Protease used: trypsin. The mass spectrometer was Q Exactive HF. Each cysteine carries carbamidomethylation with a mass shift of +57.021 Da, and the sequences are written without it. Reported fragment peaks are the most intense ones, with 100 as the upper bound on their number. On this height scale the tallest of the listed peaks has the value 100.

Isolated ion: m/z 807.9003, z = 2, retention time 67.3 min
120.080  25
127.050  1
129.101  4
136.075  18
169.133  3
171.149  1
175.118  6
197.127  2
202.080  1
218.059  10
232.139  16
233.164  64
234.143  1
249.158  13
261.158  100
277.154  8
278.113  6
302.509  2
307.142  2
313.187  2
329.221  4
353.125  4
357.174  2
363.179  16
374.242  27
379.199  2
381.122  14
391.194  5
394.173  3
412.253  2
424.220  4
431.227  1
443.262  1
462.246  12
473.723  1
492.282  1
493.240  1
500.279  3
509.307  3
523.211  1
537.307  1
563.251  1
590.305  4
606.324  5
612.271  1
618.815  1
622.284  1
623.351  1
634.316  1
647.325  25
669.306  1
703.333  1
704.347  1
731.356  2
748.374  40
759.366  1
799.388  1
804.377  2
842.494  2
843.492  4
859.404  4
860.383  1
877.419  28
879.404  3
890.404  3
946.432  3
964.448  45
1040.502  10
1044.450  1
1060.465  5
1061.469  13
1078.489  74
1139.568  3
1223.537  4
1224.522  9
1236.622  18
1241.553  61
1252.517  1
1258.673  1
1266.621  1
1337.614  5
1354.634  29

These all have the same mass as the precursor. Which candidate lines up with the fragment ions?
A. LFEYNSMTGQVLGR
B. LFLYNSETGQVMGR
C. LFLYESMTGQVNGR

B fits best. Totals of matched b and y ions: 5 for A, 15 for B and 8 for C.

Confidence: 0.99
Assigned peaks: [(261.158, "b2"), (1078.489, "y10"), (233.164, "a2"), (1241.553, "y11"), (964.448, "y9"), (748.374, "y7"), (1354.634, "y12"), (877.419, "y8"), (374.242, "b3"), (647.325, "y6"), (120.080, "immonium F"), (136.075, "immonium Y"), (232.139, "y2"), (363.179, "y3"), (1061.469, "y10-NH3"), (249.158, "int. LY-CO"), (462.246, "y4"), (1224.522, "y11-NH3"), (277.154, "int. LY"), (278.113, "int. YN"), (175.118, "y1"), (391.194, "int. LYN"), (1337.614, "y12-NH3"), (424.220, "int. FLY"), (1223.537, "y11-H2O"), (590.305, "y5"), (859.404, "y8-H2O"), (509.307, "a4"), (946.432, "y9-H2O"), (634.316, "b5-NH3"), (612.271, "y11-H2O++"), (202.080, "int. NS"), (537.307, "b4"), (860.383, "y8-NH3"), (669.306, "y12-NH3++"), (473.723, "y9-H2O++"), (799.388, "p-NH3++")]
Looks chimeric with: CGYPVYAAEQMISK (2+, m/z 808.87): b2 218.059, y2 234.143, b3 381.122, y5 606.324, y9 1040.502, y10 1139.568, y11 1236.622